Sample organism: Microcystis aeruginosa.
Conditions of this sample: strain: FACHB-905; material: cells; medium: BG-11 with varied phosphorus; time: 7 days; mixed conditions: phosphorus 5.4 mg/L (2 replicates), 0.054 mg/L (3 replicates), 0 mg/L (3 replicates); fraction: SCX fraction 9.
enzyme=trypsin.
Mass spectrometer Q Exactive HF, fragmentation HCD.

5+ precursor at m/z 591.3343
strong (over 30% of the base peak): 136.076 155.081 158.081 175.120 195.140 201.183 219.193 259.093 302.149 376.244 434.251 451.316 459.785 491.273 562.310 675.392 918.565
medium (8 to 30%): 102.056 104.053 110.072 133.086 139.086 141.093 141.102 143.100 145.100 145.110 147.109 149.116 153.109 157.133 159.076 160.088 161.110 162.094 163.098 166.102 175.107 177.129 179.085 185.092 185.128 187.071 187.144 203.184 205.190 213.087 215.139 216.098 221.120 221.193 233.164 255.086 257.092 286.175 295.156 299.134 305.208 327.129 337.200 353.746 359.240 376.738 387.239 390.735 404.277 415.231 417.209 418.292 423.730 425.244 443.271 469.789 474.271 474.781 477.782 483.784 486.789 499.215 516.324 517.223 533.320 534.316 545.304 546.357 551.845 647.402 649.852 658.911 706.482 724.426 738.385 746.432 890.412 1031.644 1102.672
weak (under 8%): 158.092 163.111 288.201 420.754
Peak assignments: immonium E at 102.06 | immonium M at 104.05 | y1-17 at 158.09 | y1 at 175.12 | internal-TLA at 286.18 | internal-PGF at 302.15 | cleaved tag at 305.21 | y3^2 at 353.75 | b1 at 376.24 | internal-PGFI at 415.23 | y5^2 at 459.79 | b2 at 491.27 | y6^2 at 516.32 | a3 at 534.32 | y7^2 at 551.85 | b3 at 562.31 | a4 at 647.40 | y9^2 at 658.91 | b4 at 675.39 | y3 at 706.48 | y10^2 at 724.43 | b5 at 746.43 | y5 at 918.57 | y6 at 1031.64 | y7 at 1102.67
Putative IDs:
#1 (+304.21)-AN(+0.98)AIAPGFINTEMTLAIPDK(+304.21)VR selected as M+1: 0.75
#2 (+304.21)-AN(+0.98)AIAPGFIN(+0.98)TEMTLAIPDK(+304.21)VR: 0.15
Protein: PHA-specific acetoacetyl-CoA reductase (phaB, B0JWU0) | Residues: 170-191 | Protein's organism: Microcystis aeruginosa